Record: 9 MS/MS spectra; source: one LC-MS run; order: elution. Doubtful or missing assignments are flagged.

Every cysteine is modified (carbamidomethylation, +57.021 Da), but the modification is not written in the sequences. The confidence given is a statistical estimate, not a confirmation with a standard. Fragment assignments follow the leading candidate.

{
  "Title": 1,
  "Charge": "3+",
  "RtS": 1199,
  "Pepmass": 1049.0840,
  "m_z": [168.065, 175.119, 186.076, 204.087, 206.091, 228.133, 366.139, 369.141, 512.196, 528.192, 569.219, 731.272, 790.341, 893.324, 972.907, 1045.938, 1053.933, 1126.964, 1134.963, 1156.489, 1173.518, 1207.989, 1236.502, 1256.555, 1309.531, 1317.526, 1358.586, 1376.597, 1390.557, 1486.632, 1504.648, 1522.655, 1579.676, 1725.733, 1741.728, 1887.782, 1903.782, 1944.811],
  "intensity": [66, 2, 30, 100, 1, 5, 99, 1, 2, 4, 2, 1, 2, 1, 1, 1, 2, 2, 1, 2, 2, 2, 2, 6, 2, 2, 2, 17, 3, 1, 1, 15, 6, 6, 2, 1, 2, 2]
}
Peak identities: none made
Putative peptide: not identified

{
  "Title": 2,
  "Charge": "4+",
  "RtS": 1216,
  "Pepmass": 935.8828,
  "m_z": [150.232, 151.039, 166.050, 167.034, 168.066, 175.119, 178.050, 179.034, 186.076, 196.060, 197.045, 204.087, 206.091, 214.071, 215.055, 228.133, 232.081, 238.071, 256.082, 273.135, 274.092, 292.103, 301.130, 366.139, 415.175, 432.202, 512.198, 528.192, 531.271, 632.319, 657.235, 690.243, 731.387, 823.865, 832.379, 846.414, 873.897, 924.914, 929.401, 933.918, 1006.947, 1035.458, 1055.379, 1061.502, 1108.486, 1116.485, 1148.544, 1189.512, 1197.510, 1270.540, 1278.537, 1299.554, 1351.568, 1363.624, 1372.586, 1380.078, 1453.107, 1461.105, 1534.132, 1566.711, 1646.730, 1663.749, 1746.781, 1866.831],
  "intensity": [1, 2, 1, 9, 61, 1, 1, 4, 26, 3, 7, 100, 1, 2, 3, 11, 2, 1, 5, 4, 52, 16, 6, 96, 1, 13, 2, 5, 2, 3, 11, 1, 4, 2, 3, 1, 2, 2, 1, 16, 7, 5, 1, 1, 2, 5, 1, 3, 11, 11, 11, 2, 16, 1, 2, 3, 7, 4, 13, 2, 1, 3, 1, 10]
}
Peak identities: 175.119 [y1], 432.202 [y3], 531.271 [y4], 632.319 [y5], 731.387 [y6], 846.414 [y7], 1061.502 [y9], 1148.544 [y10], 1363.624 [y12], 301.130 [b2], 415.175 [y3-NH3], 273.135 [a2], 168.066 [HexNAc-2H2O], 186.076 [HexNAc-H2O], 204.087 [HexNAc], 366.139 [HexHexNAc], 512.198 [HexHexNAcFuc], 528.192 [Hex2HexNAc], 832.379 [Y0++], 933.918 [Y1++], 1006.947 [Y1+Fuc++], 1035.458 [Y2++], 1108.486 [Y2+Fuc++], 1116.485 [Y3++], 1197.510 [Y4++], 1278.537 [Y5++], 1663.749 [Y0], 1866.831 [Y1]
Putative peptide: HYTNSSQDVTVPCR with an N-glycan of about 2077 Da, composition not settled (confidence 90%)

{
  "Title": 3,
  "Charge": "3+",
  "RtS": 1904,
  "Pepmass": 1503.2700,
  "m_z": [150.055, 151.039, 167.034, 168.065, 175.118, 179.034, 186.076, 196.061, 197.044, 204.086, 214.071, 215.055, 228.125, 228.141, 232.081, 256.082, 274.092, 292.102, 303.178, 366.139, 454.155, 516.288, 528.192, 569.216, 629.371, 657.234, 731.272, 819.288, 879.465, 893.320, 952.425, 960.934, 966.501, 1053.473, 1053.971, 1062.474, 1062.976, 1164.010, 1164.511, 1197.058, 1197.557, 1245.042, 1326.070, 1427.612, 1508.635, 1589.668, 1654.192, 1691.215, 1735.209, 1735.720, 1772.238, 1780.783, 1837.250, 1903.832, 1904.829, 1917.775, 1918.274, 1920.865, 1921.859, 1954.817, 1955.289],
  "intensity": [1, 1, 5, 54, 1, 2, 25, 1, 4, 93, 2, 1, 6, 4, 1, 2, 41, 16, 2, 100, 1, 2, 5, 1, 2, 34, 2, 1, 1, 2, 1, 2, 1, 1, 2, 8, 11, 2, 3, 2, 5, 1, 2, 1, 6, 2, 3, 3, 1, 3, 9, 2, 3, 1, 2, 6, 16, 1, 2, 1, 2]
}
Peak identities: 175.118 [y1], 303.178 [y2], 516.288 [y4], 629.371 [y5], 879.465 [y7], 966.501 [y8], 168.065 [HexNAc-2H2O], 186.076 [HexNAc-H2O], 204.086 [HexNAc], 274.092 [NeuAc-H2O], 292.102 [NeuAc], 366.139 [HexHexNAc], 528.192 [Hex2HexNAc], 657.234 [HexHexNAcNeuAc], 960.934 [Y0++], 1062.474 [Y1++], 1164.010 [Y2++], 1245.042 [Y3++], 1326.070 [Y4++], 1920.865 [Y0], 1062.976 [Y1++ isotope], 1164.511 [Y2++ isotope], 1921.859 [Y0 isotope]
Putative peptide: QNQCFYNSSYLNVQR with an N-glycan of about 2587 Da, composition not settled (confidence 90%)

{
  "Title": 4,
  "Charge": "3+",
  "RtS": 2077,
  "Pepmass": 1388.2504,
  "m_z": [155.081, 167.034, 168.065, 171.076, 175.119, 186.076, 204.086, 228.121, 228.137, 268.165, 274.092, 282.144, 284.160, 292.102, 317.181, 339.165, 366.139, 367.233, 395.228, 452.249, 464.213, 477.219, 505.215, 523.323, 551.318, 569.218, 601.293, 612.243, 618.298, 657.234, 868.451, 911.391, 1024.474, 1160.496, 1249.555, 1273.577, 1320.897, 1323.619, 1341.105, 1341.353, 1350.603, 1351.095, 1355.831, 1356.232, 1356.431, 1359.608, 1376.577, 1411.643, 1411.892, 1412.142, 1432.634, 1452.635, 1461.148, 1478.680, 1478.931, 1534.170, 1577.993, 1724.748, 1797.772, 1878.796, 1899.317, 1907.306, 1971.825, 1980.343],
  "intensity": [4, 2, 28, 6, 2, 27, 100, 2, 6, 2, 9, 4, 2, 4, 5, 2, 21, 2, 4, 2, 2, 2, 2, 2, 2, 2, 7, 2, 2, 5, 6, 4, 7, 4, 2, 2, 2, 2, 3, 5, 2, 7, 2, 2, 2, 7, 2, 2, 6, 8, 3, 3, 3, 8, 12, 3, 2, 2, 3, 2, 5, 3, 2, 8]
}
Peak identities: none made
Putative peptide: unknown

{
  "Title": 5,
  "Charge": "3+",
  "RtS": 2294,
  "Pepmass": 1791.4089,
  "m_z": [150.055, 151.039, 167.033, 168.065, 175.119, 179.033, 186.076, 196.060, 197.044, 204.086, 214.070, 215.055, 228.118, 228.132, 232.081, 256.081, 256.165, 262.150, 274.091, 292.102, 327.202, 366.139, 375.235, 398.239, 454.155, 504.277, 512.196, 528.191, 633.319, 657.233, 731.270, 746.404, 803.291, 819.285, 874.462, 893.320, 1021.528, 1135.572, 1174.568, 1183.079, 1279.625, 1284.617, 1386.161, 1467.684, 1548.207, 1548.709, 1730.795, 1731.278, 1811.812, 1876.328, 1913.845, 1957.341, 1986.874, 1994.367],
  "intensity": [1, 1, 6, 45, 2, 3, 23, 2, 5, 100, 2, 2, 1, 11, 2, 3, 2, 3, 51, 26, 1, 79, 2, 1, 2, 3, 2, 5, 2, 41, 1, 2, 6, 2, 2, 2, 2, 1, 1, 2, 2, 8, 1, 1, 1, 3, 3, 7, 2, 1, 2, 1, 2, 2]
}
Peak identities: 175.119 [y1], 262.150 [y2], 375.235 [y3], 504.277 [y4], 633.319 [y5], 746.404 [y6], 874.462 [y7], 1021.528 [y8], 1135.572 [y9], 1279.625 [y11], 256.165 [b3], 327.202 [b4], 398.239 [b5], 168.065 [HexNAc-2H2O], 186.076 [HexNAc-H2O], 204.086 [HexNAc], 274.091 [NeuAc-H2O], 292.102 [NeuAc], 366.139 [HexHexNAc], 512.196 [HexHexNAcFuc], 528.191 [Hex2HexNAc], 657.233 [HexHexNAcNeuAc], 1183.079 [Y0++], 1284.617 [Y1++], 1386.161 [Y2++], 1548.207 [Y4++], 1548.709 [Y4++ isotope]
Putative peptide: AALAAFNAQNN(+3007.06)GSNFQLEEISR (confidence 90%)
Modified residues: an N-glycan of composition HexNAc5Hex6Fuc1NeuAc3 on N11

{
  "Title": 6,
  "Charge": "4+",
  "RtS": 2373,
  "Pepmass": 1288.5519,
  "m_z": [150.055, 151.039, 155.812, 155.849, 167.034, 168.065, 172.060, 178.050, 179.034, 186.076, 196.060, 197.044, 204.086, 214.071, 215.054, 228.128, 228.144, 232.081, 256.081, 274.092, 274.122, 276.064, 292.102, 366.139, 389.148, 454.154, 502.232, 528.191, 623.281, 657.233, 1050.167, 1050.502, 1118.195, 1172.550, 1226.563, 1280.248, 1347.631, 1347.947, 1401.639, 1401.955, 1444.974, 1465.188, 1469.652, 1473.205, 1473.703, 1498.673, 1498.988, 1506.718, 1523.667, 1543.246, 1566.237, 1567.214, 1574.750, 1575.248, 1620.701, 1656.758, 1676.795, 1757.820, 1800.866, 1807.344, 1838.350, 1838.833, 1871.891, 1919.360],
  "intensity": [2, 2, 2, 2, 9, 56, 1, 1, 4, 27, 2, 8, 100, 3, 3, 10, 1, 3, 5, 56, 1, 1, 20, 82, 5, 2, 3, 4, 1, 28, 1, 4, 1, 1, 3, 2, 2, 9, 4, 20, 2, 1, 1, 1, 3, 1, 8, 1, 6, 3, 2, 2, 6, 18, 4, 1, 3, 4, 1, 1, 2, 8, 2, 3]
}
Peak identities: none made
Putative peptide: no confident match

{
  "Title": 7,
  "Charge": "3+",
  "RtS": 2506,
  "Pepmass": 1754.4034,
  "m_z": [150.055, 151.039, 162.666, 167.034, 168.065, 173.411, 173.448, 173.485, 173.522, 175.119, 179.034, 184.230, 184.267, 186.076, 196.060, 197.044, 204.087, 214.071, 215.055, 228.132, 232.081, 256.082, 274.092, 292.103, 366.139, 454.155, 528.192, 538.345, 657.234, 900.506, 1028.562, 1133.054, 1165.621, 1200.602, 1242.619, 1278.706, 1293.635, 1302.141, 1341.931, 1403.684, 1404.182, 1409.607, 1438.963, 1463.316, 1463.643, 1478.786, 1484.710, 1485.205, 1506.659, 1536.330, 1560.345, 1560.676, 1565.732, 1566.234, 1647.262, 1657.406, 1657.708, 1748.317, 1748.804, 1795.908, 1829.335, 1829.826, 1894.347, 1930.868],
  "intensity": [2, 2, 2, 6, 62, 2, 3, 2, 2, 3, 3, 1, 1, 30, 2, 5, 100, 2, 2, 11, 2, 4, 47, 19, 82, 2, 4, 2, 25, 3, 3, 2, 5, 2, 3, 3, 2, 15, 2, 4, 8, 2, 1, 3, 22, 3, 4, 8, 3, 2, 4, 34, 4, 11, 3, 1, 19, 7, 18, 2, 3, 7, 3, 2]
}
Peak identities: 175.119 [y1], 538.345 [y4], 900.506 [y7], 1028.562 [y8], 1165.621 [y9], 1278.706 [y10], 1478.786 [y12], 1795.908 [y15], 168.065 [HexNAc-2H2O], 186.076 [HexNAc-H2O], 204.087 [HexNAc], 274.092 [NeuAc-H2O], 292.103 [NeuAc], 366.139 [HexHexNAc], 528.192 [Hex2HexNAc], 657.234 [HexHexNAcNeuAc], 1200.602 [Y0++], 1302.141 [Y1++], 1403.684 [Y2++], 1484.710 [Y3++], 1565.732 [Y4++], 228.132 [int NL], 1404.182 [Y2++ isotope], 1485.205 [Y3++ isotope], 1566.234 [Y4++ isotope]
Putative peptide: FN(+2861.00)LTETSEAEIHQSFQHLLR (confidence 90%)
Modified residues: an N-glycan of composition HexNAc5Hex6NeuAc3 on N2

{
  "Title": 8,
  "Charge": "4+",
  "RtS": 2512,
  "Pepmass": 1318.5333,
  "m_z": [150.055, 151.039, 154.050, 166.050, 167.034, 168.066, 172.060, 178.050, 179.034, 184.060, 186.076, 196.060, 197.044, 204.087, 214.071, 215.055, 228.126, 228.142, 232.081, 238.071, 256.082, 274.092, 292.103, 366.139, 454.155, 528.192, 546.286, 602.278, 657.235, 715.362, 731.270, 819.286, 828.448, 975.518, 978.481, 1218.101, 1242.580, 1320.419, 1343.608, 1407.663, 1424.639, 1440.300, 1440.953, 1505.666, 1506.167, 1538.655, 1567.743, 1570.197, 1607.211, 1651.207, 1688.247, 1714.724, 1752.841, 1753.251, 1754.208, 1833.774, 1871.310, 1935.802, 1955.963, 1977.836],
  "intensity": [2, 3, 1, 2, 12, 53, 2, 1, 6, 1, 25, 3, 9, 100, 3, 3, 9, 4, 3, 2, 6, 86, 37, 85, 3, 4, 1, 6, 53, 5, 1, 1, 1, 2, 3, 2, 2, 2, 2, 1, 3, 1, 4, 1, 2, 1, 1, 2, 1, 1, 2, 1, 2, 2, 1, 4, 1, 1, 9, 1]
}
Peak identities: none made
Putative peptide: unassigned

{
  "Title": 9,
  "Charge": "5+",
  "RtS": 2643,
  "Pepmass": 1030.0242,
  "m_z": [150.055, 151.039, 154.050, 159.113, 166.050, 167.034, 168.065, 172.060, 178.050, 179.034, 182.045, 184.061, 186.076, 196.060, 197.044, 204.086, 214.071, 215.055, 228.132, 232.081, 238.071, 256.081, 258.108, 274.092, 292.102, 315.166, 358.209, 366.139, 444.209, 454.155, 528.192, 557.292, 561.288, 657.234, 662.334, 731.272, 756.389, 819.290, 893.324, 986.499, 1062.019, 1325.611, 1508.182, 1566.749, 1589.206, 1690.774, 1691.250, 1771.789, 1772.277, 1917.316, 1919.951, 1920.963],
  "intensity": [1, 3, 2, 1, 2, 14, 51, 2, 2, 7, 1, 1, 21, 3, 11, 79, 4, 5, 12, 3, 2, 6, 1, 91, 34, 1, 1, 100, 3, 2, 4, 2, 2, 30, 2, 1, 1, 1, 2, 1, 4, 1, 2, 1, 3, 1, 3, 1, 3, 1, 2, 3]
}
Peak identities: 358.209 [y3], 315.166 [b3], 444.209 [b4], 557.292 [b5], 756.389 [b7], 986.499 [b9-H2O], 159.113 [a2], 168.065 [HexNAc-2H2O], 186.076 [HexNAc-H2O], 204.086 [HexNAc], 274.092 [NeuAc-H2O], 292.102 [NeuAc], 366.139 [HexHexNAc], 528.192 [Hex2HexNAc], 657.234 [HexHexNAcNeuAc], 1062.019 [Y1++], 1325.611 [Y4++], 1919.951 [Y0], 228.132 [int VQ], 258.108 [int QE], 1920.963 [Y0 isotope]
Putative peptide: SVQEIQATFFYFTPN(+3226.13)K (confidence 90%)
Modified residues: an N-glycan of composition HexNAc6Hex7NeuAc3 on N15

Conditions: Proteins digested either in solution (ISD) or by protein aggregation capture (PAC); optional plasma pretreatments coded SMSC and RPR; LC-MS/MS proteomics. The sample: material: serum. Digestion enzyme: trypsin. How were the ions fragmented? By HCD.